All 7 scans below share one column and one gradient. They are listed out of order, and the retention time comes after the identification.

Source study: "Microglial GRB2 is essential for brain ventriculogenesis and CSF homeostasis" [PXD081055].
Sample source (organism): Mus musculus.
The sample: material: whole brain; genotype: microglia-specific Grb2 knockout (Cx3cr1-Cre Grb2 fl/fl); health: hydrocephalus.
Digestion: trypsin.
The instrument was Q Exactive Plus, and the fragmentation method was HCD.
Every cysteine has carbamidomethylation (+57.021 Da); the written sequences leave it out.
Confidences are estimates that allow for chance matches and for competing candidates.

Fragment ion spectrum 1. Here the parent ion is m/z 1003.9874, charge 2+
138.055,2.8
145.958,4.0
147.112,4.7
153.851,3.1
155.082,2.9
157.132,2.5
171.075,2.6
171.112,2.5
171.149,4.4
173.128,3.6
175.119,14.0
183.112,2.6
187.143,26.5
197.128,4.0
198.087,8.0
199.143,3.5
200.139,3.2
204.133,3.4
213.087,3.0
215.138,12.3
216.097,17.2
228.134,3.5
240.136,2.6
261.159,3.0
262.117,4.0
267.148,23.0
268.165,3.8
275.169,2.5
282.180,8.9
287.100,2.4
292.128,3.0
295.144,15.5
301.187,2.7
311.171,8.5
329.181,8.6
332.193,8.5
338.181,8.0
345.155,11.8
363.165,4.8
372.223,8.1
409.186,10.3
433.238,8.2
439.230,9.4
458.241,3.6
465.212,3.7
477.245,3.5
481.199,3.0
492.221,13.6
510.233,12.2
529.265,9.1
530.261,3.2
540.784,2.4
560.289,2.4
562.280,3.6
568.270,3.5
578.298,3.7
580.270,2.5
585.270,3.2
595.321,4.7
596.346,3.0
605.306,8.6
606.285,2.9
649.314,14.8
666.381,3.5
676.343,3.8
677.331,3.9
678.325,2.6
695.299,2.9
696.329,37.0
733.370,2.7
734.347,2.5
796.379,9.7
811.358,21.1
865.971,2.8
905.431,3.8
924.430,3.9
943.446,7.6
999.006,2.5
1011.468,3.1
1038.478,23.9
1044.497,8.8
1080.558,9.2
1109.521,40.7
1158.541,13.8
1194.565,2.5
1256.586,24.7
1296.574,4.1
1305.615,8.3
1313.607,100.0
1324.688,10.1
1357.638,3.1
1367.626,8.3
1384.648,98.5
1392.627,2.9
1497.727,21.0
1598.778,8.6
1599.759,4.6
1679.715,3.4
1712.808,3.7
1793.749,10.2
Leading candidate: FFNTLAGFANIDQETYR (very strong)
Peak annotations: y1 at 175.119; y2 at 338.181; y3 at 439.230; y4 at 568.270; y5 at 696.329; y6 at 811.358; y7 at 924.430; y8 at 1038.478; y9 at 1109.521; y10 at 1256.586; y11 at 1313.607; y12 at 1384.648; y13 at 1497.727; y14 at 1598.778; y15 at 1712.808; b2 at 295.144; b3 at 409.186; b4 at 510.233; y5-H2O at 678.325; y11-NH3 at 1296.574; y12-NH3 at 1367.626; b4-H2O at 492.221; b5-H2O at 605.306; b5-NH3 at 606.285; b6-H2O at 676.343; b6-NH3 at 677.331; b7-H2O at 733.370; b7-NH3 at 734.347; a2 at 267.148; internal-TL-CO at 187.143; internal-TL-H2O at 197.128; internal-NT-H2O at 198.087; internal-NI-CO at 200.139; internal-TL at 215.138; internal-NT at 216.097; internal-NI at 228.134; internal-FN at 262.117; internal-NTL-H2O at 311.171; internal-NTL at 329.181; internal-FNT-H2O at 345.155; internal-FNT at 363.165
Recorded at 136.1 min

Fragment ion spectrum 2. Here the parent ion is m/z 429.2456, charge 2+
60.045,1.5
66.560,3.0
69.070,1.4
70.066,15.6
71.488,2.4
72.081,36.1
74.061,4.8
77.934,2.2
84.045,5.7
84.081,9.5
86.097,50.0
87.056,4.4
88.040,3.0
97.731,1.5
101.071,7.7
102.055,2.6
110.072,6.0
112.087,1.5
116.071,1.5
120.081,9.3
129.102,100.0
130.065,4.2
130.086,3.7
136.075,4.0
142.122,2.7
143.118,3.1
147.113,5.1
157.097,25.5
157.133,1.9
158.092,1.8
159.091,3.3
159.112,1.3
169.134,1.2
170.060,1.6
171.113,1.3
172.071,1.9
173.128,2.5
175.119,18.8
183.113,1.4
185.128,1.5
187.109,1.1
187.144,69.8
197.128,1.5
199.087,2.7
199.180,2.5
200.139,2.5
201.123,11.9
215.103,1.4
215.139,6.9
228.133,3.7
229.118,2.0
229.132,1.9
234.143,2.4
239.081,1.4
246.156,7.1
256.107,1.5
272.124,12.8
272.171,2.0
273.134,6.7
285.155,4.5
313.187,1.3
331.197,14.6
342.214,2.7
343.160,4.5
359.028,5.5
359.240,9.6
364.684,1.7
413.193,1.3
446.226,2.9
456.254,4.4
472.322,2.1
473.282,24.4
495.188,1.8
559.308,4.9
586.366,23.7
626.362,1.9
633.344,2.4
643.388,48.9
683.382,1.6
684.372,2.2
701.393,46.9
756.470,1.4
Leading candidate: GVDLNLAR (very strong)
Peak annotations: y1 at 175.119; y2 at 246.156; y3 at 359.240; y4 at 473.282; y5 at 586.366; y6 at 701.393; b2 at 157.097; b3 at 272.124; y1-NH3 at 158.092; y2-NH3 at 229.132; y3-NH3 at 342.214; y4-NH3 at 456.254; y6-NH3 at 684.372; a2 at 129.102; internal-LA-CO at 157.133; internal-LA at 185.128; internal-VD-CO at 187.109; internal-LN-CO at 200.139; internal-DL-CO at 201.123; internal-VD at 215.103; internal-LN at 228.133; internal-DL at 229.118; internal-DLN at 343.160; imm V at 72.081; imm L/I at 86.097; imm N at 87.056; imm D at 88.040; imm R-NH3 at 112.087
Recorded at 60.2 min

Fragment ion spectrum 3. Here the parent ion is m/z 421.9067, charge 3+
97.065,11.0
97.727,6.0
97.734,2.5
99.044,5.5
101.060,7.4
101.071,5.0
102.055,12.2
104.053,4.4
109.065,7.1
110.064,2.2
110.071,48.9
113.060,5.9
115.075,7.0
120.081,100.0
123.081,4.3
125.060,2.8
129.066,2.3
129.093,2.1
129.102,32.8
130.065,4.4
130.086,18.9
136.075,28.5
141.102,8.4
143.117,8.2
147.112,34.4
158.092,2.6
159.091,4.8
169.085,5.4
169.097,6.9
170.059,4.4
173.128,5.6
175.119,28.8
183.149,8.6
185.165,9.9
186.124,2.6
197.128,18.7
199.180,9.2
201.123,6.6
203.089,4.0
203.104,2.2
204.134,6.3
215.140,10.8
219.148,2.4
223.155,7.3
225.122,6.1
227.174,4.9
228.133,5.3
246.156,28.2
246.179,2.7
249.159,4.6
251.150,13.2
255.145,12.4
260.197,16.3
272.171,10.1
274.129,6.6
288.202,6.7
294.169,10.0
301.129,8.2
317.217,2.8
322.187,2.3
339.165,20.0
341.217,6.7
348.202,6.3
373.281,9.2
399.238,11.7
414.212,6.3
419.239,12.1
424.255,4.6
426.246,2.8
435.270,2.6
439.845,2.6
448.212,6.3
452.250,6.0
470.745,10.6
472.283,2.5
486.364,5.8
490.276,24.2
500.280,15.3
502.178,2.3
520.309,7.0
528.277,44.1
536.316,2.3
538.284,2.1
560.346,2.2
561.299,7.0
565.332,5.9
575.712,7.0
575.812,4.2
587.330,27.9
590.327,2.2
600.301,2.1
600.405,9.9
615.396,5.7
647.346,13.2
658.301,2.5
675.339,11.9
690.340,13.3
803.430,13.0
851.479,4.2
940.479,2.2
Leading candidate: LPLHIELSDAR (very strong)
Peak annotations: y1 at 175.119; y2 at 246.156; y4 at 448.212; y5 at 561.299; y6 at 690.340; y7 at 803.430; y8 at 940.479; y8++ at 470.745; y10++ at 575.812; y1-NH3 at 158.092; a2 at 183.149; imm E at 102.055; imm H at 110.071
Recorded at 88.4 min

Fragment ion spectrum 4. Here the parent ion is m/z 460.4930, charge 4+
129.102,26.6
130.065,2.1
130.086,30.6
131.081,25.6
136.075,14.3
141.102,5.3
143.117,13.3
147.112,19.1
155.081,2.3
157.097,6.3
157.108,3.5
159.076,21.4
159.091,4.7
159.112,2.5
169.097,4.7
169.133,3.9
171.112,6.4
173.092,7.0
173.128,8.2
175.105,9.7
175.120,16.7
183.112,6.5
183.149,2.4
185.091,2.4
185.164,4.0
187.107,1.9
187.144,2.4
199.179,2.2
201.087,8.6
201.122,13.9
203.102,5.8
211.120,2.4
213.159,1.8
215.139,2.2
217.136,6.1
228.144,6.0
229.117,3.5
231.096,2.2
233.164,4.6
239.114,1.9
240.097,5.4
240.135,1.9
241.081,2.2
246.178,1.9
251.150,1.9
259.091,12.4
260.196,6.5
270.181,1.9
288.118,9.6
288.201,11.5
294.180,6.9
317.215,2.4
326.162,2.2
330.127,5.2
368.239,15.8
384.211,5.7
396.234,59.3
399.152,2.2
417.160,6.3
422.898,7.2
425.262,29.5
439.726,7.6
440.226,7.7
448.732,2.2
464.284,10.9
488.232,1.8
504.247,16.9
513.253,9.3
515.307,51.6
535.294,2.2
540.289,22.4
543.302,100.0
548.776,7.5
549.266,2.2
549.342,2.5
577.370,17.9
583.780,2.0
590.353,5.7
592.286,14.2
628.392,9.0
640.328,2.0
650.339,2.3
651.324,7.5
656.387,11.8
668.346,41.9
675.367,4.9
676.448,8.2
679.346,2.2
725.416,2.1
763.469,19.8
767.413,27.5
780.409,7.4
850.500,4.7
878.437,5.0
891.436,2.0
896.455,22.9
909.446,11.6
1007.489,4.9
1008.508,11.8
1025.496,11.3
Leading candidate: RAPAFLSAEEVQDHLR (very strong)
Peak annotations: y1 at 175.120; y2 at 288.201; y3 at 425.262; y4 at 540.289; y5 at 668.346; y6 at 767.413; y6++ at 384.211; y7 at 896.455; y7++ at 448.732; y8 at 1025.496; y8++ at 513.253; y9++ at 548.776; y10++ at 592.286; b2 at 228.144; b4 at 396.234; b5 at 543.302; b6 at 656.387; b12++ at 650.339; y1-H2O at 157.108; y5-NH3 at 651.324; y5-NH3++ at 326.162; y7-H2O at 878.437; y7-H2O++ at 439.726; y8-H2O at 1007.489; y8-H2O++ at 504.247; y10-NH3++ at 583.780; b2-NH3 at 211.120; b7-H2O at 725.416; a4 at 368.239; a5 at 515.307; a6 at 628.392; internal-SA-CO at 131.081; internal-AP-CO at 141.102; internal-SA at 159.076; internal-AP at 169.097; internal-AE-CO at 173.092; internal-LS-CO at 173.128; internal-LS-H2O at 183.112; internal-AE at 201.087; internal-LS at 201.122; internal-EV at 229.117; internal-EE-CO at 231.096; internal-APA at 240.135; internal-EE-H2O at 241.081; internal-HL at 251.150; internal-EE at 259.091; internal-SAE at 288.118; internal-AEE at 330.127; internal-SAEE at 417.160; y7-H2O++ iso1 at 440.226
Recorded at 87.4 min

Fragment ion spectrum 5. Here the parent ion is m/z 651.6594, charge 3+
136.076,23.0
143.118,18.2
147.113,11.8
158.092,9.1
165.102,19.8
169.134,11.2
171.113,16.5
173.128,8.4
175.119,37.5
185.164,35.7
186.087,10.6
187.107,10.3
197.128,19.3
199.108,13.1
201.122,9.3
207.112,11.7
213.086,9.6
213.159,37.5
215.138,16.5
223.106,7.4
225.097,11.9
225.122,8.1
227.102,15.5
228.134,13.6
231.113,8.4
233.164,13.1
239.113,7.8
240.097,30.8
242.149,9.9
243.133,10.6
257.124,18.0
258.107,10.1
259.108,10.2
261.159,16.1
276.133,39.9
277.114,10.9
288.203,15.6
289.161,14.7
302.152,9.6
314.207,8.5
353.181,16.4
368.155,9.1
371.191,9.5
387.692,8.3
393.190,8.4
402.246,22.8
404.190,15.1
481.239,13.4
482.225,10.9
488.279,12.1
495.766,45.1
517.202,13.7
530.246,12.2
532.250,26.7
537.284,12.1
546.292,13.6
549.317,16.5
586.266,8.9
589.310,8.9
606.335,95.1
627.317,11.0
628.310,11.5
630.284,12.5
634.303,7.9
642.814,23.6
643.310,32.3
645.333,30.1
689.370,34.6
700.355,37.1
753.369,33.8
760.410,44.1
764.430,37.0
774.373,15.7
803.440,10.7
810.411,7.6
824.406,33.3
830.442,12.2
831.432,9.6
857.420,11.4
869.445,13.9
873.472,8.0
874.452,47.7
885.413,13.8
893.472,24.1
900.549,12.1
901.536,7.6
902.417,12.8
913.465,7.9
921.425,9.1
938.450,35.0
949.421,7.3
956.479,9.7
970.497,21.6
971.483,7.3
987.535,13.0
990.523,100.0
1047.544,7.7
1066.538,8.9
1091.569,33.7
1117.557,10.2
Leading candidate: FQQQLEQLNAM(ox)GFLNR (very strong)
Peak annotations: y1 at 175.119; y2 at 289.161; y3 at 402.246; y4 at 549.317; y5 at 606.335; y6 at 753.369; y7 at 824.406; y8 at 938.450; b2 at 276.133; b3 at 404.190; b4 at 532.250; b5 at 645.333; b6 at 774.373; y1-NH3 at 158.092; y5-NH3 at 589.310; y6-CH4SO at 689.370; y7-CH4SO at 760.410; y8-CH4SO at 874.452; y8-NH3 at 921.425; y9-CH4SO at 987.535; b2-NH3 at 259.108; b5-NH3 at 628.310; b7-NH3 at 885.413; internal-QLE-H2O at 353.181; internal-QLE at 371.191
Recorded at 108.5 min

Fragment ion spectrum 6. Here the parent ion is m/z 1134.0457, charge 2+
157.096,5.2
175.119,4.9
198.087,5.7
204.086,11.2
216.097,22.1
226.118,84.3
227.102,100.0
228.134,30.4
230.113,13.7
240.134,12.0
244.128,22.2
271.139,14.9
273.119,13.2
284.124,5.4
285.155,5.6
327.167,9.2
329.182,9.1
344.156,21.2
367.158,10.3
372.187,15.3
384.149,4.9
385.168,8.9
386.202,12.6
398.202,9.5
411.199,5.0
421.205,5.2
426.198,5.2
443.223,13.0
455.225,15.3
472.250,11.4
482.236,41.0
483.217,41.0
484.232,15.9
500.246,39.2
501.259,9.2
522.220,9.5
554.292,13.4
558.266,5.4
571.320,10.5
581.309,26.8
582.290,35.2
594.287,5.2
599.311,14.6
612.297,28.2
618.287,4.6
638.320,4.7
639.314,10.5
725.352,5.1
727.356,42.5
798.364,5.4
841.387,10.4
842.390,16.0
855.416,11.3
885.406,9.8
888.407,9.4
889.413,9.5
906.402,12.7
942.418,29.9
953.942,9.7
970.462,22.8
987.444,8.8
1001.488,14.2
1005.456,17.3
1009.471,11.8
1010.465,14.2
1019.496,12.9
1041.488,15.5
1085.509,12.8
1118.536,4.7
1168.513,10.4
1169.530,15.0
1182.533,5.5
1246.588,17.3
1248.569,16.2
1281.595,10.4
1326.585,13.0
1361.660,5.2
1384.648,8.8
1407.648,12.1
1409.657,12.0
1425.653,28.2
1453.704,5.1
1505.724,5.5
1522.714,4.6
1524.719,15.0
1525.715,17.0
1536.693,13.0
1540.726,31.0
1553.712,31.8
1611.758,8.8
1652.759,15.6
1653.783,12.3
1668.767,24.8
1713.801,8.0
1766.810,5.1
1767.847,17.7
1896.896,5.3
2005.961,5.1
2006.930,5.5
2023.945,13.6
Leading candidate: GVNTGAVGSYIYDKDPEGTVQP (very strong)
Peak annotations: y2 at 244.128; y5 at 501.259; y7 at 727.356; y8 at 842.390; y10 at 1085.509; y11 at 1248.569; y12 at 1361.660; y13 at 1524.719; y14 at 1611.758; y15 at 1668.767; y16 at 1767.847; b2 at 157.096; b3 at 271.139; b4 at 372.187; b6 at 500.246; b7 at 599.311; b11 at 1019.496; b15 at 1540.726; b17 at 1766.810; b20 at 2023.945; y2-H2O at 226.118; y2-NH3 at 227.102; y5-NH3 at 484.232; y6-H2O at 612.297; b5-H2O at 411.199; b6-H2O at 482.236; b6-NH3 at 483.217; b7-H2O at 581.309; b7-NH3 at 582.290; b8-H2O at 638.320; b8-NH3 at 639.314; b9-H2O at 725.352; b10-H2O at 888.407; b10-NH3 at 889.413; b11-H2O at 1001.488; b15-H2O at 1522.714; b19-H2O++ at 953.942; b20-H2O at 2005.961; b20-NH3 at 2006.930; a6 at 472.250; a7 at 571.320; internal-NT-H2O at 198.087; internal-NT at 216.097; internal-VQ at 228.134; internal-TGA at 230.113; internal-NTG at 273.119; internal-PEG at 284.124; internal-GAVG at 285.155; internal-TVQ at 329.182; internal-NTGA at 344.156; internal-PEGT at 385.168; internal-GTVQ at 386.202; internal-GSYI at 421.205; internal-YDKD at 522.220; y13 iso1 at 1525.715
Recorded at 94.2 min

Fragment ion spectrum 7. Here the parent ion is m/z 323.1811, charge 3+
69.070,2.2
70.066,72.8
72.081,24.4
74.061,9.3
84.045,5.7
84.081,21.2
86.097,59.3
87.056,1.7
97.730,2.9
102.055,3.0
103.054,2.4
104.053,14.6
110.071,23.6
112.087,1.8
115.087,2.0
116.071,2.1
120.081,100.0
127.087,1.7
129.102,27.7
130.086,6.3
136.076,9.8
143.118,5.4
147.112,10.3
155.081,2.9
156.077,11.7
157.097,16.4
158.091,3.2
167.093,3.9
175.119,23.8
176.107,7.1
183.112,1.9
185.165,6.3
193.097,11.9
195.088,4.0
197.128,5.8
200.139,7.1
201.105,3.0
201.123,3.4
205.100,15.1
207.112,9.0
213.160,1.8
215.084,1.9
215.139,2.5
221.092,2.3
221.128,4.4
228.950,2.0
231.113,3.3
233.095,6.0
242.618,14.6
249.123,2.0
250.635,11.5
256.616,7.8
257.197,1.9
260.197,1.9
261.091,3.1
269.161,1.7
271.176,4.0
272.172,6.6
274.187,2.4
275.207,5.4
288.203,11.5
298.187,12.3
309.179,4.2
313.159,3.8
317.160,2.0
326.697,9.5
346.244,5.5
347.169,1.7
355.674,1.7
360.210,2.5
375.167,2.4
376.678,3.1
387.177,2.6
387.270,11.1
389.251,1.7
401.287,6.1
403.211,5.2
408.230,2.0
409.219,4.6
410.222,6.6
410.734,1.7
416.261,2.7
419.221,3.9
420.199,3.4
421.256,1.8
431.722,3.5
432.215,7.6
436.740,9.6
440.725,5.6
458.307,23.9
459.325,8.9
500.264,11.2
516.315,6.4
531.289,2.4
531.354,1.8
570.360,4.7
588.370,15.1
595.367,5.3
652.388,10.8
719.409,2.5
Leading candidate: FTMELAKK (very strong)
Peak annotations: y1 at 147.112; y1++ at 74.061; y2 at 275.207; y3 at 346.244; y4 at 459.325; y5 at 588.370; y6 at 719.409; y6++ at 360.210; y7++ at 410.734; b2 at 249.123; y1-H2O at 129.102; y1-NH3 at 130.086; y2-H2O at 257.197; y5-H2O at 570.360; b2-H2O at 231.113; a2 at 221.128; imm E-H2O at 84.045; imm K-NH3 at 84.081; imm L/I at 86.097; imm E at 102.055; imm M at 104.053; imm F at 120.081
Recorded at 47.7 min